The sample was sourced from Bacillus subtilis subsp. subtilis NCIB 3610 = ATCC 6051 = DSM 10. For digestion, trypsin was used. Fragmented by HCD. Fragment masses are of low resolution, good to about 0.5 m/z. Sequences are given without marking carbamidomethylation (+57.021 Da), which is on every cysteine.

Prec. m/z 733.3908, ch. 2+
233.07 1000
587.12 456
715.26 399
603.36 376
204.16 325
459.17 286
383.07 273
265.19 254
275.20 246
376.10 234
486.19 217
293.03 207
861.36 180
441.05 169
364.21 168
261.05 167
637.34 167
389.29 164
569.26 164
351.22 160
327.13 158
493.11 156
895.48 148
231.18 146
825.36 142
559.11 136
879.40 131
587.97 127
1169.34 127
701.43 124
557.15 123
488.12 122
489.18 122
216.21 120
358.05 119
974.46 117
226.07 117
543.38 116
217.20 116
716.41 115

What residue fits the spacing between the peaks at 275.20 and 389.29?
The spacing comes out at 114.09. That corresponds to asparagine (N), residue mass 114.04.

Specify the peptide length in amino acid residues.
The peptide is 12 residues long.

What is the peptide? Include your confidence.
M(ox)LPTQEITFNKK
Confidence in the match: 99%

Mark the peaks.
233.07 -> a2, 587.12 -> b5, 603.36 -> y10²⁺, 459.17 -> b4, 275.20 -> y2, 261.05 -> b2, 637.34 -> y5, 389.29 -> y3, 569.26 -> b5-H2O, 879.40 -> y7, 587.97 -> b5 iso1, 358.05 -> b3